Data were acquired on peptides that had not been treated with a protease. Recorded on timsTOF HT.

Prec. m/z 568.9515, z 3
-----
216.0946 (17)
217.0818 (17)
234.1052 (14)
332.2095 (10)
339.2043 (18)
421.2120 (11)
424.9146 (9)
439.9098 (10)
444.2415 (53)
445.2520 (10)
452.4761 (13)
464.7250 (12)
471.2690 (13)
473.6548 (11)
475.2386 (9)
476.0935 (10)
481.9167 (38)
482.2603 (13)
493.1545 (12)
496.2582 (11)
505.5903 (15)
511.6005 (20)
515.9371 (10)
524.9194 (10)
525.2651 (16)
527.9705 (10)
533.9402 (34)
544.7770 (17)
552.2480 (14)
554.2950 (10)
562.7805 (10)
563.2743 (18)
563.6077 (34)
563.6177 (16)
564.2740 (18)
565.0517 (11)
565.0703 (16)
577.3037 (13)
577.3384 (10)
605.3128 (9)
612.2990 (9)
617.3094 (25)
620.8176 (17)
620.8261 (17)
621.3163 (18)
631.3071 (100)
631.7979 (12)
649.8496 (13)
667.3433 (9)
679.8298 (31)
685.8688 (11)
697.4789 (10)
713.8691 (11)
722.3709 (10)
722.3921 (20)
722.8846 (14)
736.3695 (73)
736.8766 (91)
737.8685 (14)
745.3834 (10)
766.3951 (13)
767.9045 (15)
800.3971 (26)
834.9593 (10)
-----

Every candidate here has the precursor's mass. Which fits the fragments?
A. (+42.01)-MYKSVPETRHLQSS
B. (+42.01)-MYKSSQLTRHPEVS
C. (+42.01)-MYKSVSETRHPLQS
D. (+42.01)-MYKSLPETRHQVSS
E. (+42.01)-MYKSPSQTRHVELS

Select C ((+42.01)-MYKSVSETRHPLQS). The b and y ion matches total 5 for A, 5 for B, 11 for C, 5 for D and 5 for E.

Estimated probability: 0.99
Peak assignments:
216.0946 y2-H2O
217.0818 y2-NH3
234.1052 y2
339.2043 PLQ internal
444.2415 y4
475.2386 y8-H2O^2
552.2480 b4
562.7805 b9^2
563.2743 parent-NH3^3
563.6077 parent-NH3^3+i
564.2740 y5-NH3
577.3037 y10^2
612.2990 y11-NH3^2
620.8176 y11^2
621.3163 y11^2+i
631.3071 b10^2
679.8298 b11^2
736.3695 b12^2
736.8766 b12^2+i
766.3951 y13^2
800.3971 b13^2